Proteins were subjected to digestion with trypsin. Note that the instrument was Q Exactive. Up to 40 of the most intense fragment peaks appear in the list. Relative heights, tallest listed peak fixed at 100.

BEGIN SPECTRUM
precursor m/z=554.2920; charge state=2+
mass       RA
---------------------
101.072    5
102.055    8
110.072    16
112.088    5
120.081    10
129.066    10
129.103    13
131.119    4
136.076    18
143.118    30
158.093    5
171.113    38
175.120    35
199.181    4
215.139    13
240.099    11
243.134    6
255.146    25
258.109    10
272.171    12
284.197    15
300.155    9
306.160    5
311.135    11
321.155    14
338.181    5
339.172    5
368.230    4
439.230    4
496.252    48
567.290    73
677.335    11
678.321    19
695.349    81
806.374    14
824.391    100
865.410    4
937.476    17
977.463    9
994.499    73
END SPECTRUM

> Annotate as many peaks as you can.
{"y1": 175.12, "y2": 338.18, "y3": 439.23, "y4": 496.25, "y5": 567.29, "y6": 695.35, "y7": 824.39, "y8": 937.48, "y9": 994.50, "b2": 171.11, "b3": 284.20, "y1-NH3": 158.09, "y2-NH3": 321.16, "y6-H2O": 677.34, "y6-NH3": 678.32, "y6-H2O 2+": 339.17, "y7-H2O": 806.37, "y9-NH3": 977.46, "a2": 143.12, "int. AG": 129.07, "int. IE-CO": 215.14, "int. EQ-H2O": 240.10, "int. IE": 243.13, "int. EQ": 258.11, "int. GIE": 300.16, "imm. Q": 101.07, "imm. E": 102.06, "imm. R-NH3": 112.09, "imm. Y": 136.08}

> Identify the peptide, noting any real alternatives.
IGIEQAGTYR
Estimated confidence: confident, 99%